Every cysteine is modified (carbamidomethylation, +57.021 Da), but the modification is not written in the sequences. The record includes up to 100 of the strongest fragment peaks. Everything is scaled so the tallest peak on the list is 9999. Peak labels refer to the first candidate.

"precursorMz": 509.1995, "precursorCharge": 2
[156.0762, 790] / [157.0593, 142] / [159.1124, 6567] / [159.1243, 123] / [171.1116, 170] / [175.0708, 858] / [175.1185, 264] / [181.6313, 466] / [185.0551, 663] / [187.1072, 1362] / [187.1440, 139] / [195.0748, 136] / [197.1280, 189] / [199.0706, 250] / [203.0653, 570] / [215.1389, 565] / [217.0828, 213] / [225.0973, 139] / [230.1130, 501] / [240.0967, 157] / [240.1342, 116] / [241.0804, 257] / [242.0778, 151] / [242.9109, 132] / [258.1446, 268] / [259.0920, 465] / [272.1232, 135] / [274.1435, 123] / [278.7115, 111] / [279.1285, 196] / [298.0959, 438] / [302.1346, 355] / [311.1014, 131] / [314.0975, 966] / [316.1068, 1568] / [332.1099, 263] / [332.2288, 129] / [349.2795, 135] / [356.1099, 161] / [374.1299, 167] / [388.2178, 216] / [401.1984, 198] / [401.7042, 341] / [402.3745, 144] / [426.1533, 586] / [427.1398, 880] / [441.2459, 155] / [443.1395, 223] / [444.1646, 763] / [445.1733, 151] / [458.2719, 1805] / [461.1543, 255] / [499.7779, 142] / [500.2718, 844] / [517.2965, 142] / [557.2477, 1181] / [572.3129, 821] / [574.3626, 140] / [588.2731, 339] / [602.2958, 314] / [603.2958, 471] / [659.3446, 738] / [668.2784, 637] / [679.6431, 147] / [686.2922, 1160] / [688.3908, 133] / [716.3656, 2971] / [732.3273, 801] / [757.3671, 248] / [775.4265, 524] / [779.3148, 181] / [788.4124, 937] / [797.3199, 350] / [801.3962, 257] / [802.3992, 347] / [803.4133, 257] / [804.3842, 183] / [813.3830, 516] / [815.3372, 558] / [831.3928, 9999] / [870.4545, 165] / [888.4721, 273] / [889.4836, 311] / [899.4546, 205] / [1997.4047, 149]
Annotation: y2 at 316.1068 | y4 at 557.2477 | y5 at 686.2922 | b3-H2O at 314.0975 | y3-NH3 at 427.1398 | a2 at 175.0708 | y1 at 156.0762 | y3 at 444.1646 | b2-H2O at 185.0551 | y5-H2O at 668.2784 | y3-H2O at 426.1533 | b2 at 203.0653 | y6 at 815.3372 | y2-H2O at 298.0959 | y6-H2O at 797.3199 | b3 at 332.1099 | b4 at 461.1543 | b4-H2O at 443.1395 | y4 2+ at 279.1285
Best hit: DSEEIQCH (0.99)
PTMs: only the fixed ones; Formula: C39H60N12O18S; Monoisotopic mass: 1016.3869 Da; From protein: Vacuolar protein 8 (VAC8, P39968); Measured neutral mass: 1016.384 Da

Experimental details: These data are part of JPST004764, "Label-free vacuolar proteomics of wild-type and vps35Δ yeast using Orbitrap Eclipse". Taxonomy: Saccharomyces cerevisiae. Sample details: strain: BY4741; material: isolated vacuoles; genotype: vps35 deletion; time: stationary phase. Enzyme: trypsin. MS2 spectra: HCD, acquired on Orbitrap Eclipse.